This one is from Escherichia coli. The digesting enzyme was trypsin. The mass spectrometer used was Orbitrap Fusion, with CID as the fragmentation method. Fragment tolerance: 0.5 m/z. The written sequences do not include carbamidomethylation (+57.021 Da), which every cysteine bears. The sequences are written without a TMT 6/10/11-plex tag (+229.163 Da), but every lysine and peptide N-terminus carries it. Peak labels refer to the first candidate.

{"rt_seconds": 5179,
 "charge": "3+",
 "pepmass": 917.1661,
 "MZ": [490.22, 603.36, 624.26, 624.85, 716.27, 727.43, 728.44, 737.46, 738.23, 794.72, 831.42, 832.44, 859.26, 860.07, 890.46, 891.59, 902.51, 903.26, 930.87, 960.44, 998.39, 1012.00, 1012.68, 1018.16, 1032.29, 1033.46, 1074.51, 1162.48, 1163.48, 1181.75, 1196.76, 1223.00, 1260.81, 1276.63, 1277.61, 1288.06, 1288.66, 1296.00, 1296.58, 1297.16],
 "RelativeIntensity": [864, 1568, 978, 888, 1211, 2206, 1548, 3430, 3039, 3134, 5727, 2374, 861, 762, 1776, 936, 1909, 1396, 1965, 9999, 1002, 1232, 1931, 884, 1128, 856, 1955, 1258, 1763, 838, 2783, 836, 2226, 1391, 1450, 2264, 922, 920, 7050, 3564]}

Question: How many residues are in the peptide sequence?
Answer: A total of 19 residues.

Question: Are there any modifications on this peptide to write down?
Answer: None.

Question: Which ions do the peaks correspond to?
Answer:
  727.43 y6
  890.46 y7 +Y
  737.46 y10²⁺ +PEK
  794.72 y11²⁺ +N
  859.26 y12²⁺ +E
  960.44 y14²⁺ +AM
  1074.51 y16²⁺ +LD
  490.22 b2 +EM
  603.36 b3 +L
  831.42 b5 +LD
  902.51 b6 +A
  1162.48 b8 +ME
  1276.63 b9 +N
  930.87 b12²⁺ +PEK
  1012.00 b13²⁺ +Y
  1288.06 b18²⁺
  832.44 b5 13C
  891.59 y7 13C

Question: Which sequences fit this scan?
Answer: EMLLDAMENPEKYPQLTIR (confidence 99%)

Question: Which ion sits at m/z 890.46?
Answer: At m/z 890.46: y7, corresponding to the last 7 residues (YPQLTIR), charge 1+.

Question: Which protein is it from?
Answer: Formate acetyltransferase 1 (pflB, P09373), residues 714 to 732.

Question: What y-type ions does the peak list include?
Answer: y6, y7, y10, y11, y12, y14 and y16.

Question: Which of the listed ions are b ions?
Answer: b2, b3, b5, b6, b8, b9, b12, b13 and b18.